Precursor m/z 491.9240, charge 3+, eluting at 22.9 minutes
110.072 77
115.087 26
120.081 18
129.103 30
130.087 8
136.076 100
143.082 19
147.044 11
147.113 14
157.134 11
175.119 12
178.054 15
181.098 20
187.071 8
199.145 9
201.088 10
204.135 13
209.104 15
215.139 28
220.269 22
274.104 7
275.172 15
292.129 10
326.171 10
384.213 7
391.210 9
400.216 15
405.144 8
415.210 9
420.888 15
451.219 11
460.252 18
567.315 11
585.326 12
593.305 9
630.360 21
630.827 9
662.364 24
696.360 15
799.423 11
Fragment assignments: 110.072 = imm(H) | 129.103 = y1-H2O | 115.087 = a1 | 630.360 = y7 | 143.082 = b1 | 460.252 = y5 | 275.172 = y3 | 420.888 = y12+++ | 147.113 = y1 | 204.135 = y2 | 451.219 = b8++ | 630.827 = y12++ | 593.305 = b5 | 130.087 = y1-NH3 | 384.213 = y8++
What it could be:
1. [Carbamyl]-VAHEINHGIGQAGK (0.85)
2. anything else (0.15)
Elemental formula: C62H100N22O20 | Precursor neutral mass: 1472.750 Da | Residues the ladder does not order: H3-I5, G10-Q11

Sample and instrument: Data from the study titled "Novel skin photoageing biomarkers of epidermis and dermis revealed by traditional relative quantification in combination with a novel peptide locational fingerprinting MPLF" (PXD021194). Derived from Homo sapiens. Experimental condition: material: skin epidermis. Protease used: trypsin. Fragmentation was carried out by HCD, with Q Exactive as the instrument.